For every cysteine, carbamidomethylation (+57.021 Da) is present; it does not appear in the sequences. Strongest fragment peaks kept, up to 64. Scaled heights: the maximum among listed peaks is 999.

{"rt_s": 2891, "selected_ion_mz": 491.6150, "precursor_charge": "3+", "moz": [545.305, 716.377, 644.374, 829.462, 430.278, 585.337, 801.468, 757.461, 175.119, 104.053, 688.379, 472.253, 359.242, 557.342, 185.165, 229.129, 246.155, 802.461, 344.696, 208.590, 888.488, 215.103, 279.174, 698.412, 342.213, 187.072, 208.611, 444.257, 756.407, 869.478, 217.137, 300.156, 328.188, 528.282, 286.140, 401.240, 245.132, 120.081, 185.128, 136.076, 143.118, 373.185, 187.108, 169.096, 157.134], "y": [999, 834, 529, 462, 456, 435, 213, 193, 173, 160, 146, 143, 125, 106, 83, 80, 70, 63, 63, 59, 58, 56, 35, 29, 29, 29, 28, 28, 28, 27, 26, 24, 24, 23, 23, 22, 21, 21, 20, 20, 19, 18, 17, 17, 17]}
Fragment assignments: 104.053 -> Imm-M; 157.134 -> AL-CO internal; 175.119 -> y1; 185.128 -> AL internal; 187.072 -> DA internal; 187.108 -> VD-CO internal; 215.103 -> VD internal; 217.137 -> LM-CO internal; 229.129 -> y2-NH3; 245.132 -> LM internal; 246.155 -> y2; 286.140 -> VDA internal; 300.156 -> DAL internal; 328.188 -> LVD internal; 342.213 -> y3-NH3; 359.242 -> y3; 373.185 -> b3; 430.278 -> y4; 444.257 -> a4; 472.253 -> b4; 528.282 -> y5-NH3; 545.305 -> y5; 557.342 -> a5; 585.337 -> b5; 644.374 -> y6; 688.379 -> a6; 716.377 -> b6; 757.461 -> y7; 801.468 -> a7; 829.462 -> b7
Hits: {"SREVLMLVDALAR": "very strong, 99%"}
Molecular formula: C63H113N19O19S; Calculated mass: 1471.8181 Da; Matched intensity: 91%; Bonds covered: 10 of 12; Precursor neutral mass: 1471.823 Da; Residues whose order the peaks leave open: S1-E3

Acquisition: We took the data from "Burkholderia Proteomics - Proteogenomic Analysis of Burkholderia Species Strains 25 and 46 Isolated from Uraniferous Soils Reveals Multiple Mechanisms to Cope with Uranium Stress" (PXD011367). organism=Burkholderia sp. H5.7(2011). The sample: strain: SRS-46; genome: SAMN08567954; material: cells; treatment: untreated (no uranium); dose: 0 µM uranium; time: 1 day; medium: 4 M medium with 0.04% yeast extract. The digestion used trypsin. Spectrometer: Q Exactive.